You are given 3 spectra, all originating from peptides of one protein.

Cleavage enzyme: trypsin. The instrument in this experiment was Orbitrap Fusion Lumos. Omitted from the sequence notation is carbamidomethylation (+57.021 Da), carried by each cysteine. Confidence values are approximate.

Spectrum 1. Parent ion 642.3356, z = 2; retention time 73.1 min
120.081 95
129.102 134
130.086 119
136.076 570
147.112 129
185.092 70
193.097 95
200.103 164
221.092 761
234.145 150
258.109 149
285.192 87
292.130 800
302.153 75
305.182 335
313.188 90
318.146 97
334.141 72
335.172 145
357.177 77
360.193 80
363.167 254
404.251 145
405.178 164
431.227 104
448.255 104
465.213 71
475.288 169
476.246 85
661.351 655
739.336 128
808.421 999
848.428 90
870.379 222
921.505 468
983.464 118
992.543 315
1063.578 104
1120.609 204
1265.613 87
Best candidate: YGAALFGEAVASK
Match confidence: near certain, 99%
What each peak is:
808.421	y8
292.130	b3
221.092	b2
661.351	y7
136.076	Imm-Y
921.505	y9
305.182	y3
992.543	y10
363.167	b4
1120.609	y12
475.288	y5
405.178	FGEA internal
200.103	GAA internal
234.145	y2
258.109	GEA internal
335.172	a4
404.251	y4
129.102	y1-H2O
147.112	y1
130.086	y1-NH3
448.255	a5
1063.578	y11
193.097	a2
120.081	Imm-F
313.188	GAAL internal
476.246	b5
357.177	GEAV internal
334.141	FGE internal

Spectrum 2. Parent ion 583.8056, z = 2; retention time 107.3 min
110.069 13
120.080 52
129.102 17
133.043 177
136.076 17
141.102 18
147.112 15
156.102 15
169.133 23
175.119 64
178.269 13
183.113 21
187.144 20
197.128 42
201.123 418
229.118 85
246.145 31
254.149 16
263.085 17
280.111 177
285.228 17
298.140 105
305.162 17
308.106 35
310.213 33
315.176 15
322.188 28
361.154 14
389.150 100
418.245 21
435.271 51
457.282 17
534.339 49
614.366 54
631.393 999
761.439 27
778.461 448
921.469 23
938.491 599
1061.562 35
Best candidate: DICFPVLFR
Match confidence: near certain, 99%
What each peak is:
631.393	y5
938.491	y7
778.461	y6
201.123	a2
133.043	Imm-C(cam)
280.111	CF-CO internal
389.150	b3
229.118	b2
175.119	y1
614.366	y5-NH3
120.080	Imm-F
435.271	y3
534.339	y4
197.128	PV internal
308.106	CF internal
310.213	PVL internal
322.188	y2
761.439	y6-NH3
921.469	y7-NH3
169.133	PV-CO internal
418.245	y3-NH3
457.282	FPVL internal
305.162	y2-NH3
361.154	a3

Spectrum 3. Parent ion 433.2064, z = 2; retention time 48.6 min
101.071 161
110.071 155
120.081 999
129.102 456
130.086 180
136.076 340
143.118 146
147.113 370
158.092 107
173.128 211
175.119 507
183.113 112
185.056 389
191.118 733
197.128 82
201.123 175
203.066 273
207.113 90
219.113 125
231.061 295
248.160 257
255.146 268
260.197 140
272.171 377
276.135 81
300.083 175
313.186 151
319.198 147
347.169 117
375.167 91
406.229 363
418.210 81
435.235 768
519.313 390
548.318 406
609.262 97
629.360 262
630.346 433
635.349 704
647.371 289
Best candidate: DDSLYPR
Match confidence: near certain, 99%
What each peak is:
435.235	y3
635.349	y5
175.119	y1
548.318	y4
272.171	y2
136.076	Imm-Y
231.061	b2
203.066	a2
255.146	y2-NH3
300.083	b3-H2O
158.092	y1-NH3
418.210	y3-NH3
Likely also present: AFQLSATK, charge 2, m/z 433.24; its peaks: y1 147.113, b2 219.113, y2 248.160, y3 319.198, b3 347.169, y4 406.229, y5 519.313, y6 647.371

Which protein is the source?
Glutathione S-transferase (g.22680, A0A1B6ESX0, Cuerna arida).

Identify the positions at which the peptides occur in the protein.
DDSLYPR (82-88), DICFPVLFR (113-121), YGAALFGEAVASK (202-214).

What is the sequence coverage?
29 of 221 residues, which is 13%.